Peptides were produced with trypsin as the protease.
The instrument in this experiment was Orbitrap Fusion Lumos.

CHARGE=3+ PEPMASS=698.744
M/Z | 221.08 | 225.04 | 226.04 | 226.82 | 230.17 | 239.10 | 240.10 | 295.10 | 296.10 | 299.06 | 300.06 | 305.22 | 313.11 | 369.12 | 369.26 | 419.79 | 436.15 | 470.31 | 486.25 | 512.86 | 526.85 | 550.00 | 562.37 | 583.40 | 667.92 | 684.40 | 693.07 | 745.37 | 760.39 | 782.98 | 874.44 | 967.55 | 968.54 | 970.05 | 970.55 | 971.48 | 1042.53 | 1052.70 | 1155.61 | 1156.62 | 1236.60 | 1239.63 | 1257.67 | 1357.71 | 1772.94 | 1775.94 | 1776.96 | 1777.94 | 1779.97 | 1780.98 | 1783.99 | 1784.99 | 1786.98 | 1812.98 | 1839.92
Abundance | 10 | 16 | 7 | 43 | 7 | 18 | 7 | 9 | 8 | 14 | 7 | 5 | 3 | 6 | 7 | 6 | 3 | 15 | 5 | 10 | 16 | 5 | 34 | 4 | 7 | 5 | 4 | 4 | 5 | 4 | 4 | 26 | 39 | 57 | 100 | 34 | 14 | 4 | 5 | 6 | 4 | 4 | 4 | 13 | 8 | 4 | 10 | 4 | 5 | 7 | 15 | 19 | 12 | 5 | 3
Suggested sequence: [+304.2071]-K[+304.2071]TTLAPNTQTASPR, 99%
Mods: a TMTpro tag on the N-terminus and a TMTpro tag on K1
Molecular formula: C78[13C]14H158N22[15N]4O28
Calculated mass: 2093.2090 Da
Order not fixed by the main ion series: T8-R14
Peak identities:
b5(2+)	562.37
y9	971.48
b4(2+)	526.85
b3(2+)	470.31
y10	1042.53
y13	1357.71
b1(2+)	369.26
b7(2+)	667.92
b2(2+)	419.79
y11 M+1	1156.62
whole tag	305.22
y9(2+)	486.25
y11	1155.61
y7	760.39
y12-NH3	1239.63
p-NH3(3+)	693.07
b4	1052.70
y8	874.44